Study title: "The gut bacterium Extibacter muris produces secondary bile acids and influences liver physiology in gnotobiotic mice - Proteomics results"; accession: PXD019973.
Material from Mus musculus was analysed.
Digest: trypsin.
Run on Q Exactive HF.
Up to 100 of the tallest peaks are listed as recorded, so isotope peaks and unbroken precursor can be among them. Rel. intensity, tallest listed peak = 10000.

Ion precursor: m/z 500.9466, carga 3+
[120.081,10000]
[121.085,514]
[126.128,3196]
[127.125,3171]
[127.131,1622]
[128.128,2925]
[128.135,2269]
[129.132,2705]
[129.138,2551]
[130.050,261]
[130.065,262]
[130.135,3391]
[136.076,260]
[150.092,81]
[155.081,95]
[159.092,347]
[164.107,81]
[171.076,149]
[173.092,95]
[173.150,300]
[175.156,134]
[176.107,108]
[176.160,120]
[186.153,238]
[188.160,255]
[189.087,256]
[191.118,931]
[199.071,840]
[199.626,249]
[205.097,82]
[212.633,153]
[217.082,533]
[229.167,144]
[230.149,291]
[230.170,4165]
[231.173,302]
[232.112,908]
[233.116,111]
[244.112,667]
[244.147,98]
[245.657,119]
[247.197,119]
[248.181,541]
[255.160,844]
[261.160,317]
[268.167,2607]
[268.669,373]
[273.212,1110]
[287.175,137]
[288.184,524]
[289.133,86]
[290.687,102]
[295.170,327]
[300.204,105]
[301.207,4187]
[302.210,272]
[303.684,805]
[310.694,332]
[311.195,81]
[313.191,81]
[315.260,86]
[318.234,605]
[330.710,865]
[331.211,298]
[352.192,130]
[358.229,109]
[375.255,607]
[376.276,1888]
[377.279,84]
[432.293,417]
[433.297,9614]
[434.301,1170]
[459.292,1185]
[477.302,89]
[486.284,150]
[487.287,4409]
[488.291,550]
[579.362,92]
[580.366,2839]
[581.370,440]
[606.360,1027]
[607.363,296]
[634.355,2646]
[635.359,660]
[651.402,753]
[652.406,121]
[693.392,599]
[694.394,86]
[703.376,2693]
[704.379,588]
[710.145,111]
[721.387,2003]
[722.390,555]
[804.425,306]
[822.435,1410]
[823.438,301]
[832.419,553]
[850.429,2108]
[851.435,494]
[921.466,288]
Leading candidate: (tmt)-AWFSEAFGK(tmt) (confident, 99%)
Mods: a TMT 6/10/11-plex tag on the N-terminus and a TMT 6/10/11-plex tag on K9 | Molecular formula: C67[13C]8H107N13[15N]2O17 | Monoisotopic mass: 1499.8178 Da | Bond coverage: 8 of 8 | Protein's organism: Mus musculus | Measured neutral mass: 1499.818 Da
Peak assignments: 376.276 -> y1, 433.297 -> y2, 580.366 -> y3, 290.687 -> y3++, 651.402 -> y4, 301.207 -> b1, 487.287 -> b2, 634.355 -> b3, 721.387 -> b4, 850.429 -> b5, 921.466 -> b6, 703.376 -> b4-H2O, 832.419 -> b5-H2O, 273.212 -> a1, 459.292 -> a2, 606.360 -> a3, 693.392 -> a4, 822.435 -> a5, 189.087 -> int(SE-CO), 199.071 -> int(SE-H2O), 205.097 -> int(FG), 217.082 -> int(SE), 120.081 -> immonium F, 159.092 -> immonium W, 230.170 -> cleaved tag, 126.128 -> tag reporter, 127.125 -> tag reporter, 127.131 -> tag reporter, 128.128 -> tag reporter, 128.135 -> tag reporter, 129.132 -> tag reporter, 129.138 -> tag reporter, 130.135 -> tag reporter, 121.085 -> immonium F 13C, 231.173 -> cleaved tag 13C, 302.210 -> b1 13C, 377.279 -> y1 13C, 434.301 -> y2 13C, 488.291 -> b2 13C, 581.370 -> y3 13C, 607.363 -> a3 13C, 635.359 -> b3 13C, 652.406 -> y4 13C, 694.394 -> a4 13C, 704.379 -> b4-H2O 13C, 722.390 -> b4 13C, 823.438 -> a5 13C, 851.435 -> b5 13C